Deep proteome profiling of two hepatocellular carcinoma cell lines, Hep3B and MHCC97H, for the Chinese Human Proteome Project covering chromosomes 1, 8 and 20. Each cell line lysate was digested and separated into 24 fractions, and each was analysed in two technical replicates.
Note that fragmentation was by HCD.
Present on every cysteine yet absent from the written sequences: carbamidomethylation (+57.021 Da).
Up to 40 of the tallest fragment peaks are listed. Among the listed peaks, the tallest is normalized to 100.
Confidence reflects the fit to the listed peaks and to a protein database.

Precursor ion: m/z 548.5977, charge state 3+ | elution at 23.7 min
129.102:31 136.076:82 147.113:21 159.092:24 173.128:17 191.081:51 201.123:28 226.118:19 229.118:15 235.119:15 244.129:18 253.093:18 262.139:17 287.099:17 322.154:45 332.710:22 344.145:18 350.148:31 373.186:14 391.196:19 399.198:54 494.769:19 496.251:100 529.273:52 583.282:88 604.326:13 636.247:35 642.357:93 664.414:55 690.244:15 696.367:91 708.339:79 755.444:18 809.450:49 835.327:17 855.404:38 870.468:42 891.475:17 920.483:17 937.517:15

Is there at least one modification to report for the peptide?
The answer is no.

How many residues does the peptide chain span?
It contains 14 residues.

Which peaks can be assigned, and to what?
mz,ion
147.113,y1 +K
262.139,y2 +D
399.198,y3 +H
496.251,y4 +P
583.282,y5 +S
696.367,y6 +I
809.450,y7 +I
937.517,y8 +Q
350.148,b2 +YW
636.247,b5 +DNG
129.102,y1-H2O
244.129,y2-H2O
920.483,y8-NH3
322.154,a2
173.128,internal IS-CO
201.123,internal IS
235.119,internal PH
253.093,internal HD
287.099,internal DNG
136.076,imm. Y
159.092,imm. W

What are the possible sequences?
{"YWDNGAQIISPHDK": 0.99}

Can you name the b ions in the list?
b2 and b5.

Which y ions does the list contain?
y1, y2, y3, y4, y5, y6, y7 and y8.

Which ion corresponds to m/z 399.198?
It is y3 at m/z 399.198: the last 3 residues (HDK), charge 1+.

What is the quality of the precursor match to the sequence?
Calculated m/z: 548.5986; error: -1.6 ppm.